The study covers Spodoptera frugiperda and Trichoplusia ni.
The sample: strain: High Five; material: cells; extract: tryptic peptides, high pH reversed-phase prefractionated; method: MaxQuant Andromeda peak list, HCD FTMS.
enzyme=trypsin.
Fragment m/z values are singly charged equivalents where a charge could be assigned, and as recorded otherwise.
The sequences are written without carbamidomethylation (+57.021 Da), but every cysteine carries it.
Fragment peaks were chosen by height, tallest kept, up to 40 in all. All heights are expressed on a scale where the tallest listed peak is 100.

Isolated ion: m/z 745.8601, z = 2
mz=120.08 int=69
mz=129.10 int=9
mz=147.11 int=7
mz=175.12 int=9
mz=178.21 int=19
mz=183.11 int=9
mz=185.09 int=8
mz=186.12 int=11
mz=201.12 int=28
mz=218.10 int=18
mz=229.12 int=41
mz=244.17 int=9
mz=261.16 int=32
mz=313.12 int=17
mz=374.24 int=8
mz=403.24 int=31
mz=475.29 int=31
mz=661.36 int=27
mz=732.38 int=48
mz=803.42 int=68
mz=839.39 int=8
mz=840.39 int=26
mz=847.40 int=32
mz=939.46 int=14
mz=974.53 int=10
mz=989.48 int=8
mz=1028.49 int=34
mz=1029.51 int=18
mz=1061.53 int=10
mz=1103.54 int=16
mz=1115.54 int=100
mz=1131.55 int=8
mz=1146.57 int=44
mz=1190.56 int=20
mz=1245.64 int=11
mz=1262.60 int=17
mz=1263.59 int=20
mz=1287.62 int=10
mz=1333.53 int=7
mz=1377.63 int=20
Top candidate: LDFSN(-nh3)GAAAADTINK
Estimated probability: 70%
Competing matches: none
Marked peaks: 147.11 is y1 | 261.16 is y2 | 374.24 is y3 | 475.29 is y4 | 661.36 is y6 | 732.38 is y7 | 803.42 is y8 | 1028.49 is y11 | 1115.54 is y12 | 1262.60 is y13 | 1377.63 is y14 | 229.12 is b2 | 129.10 is y1-18 | 201.12 is a2 | 313.12 is SN(-nh3)GA internal | 120.08 is imm. F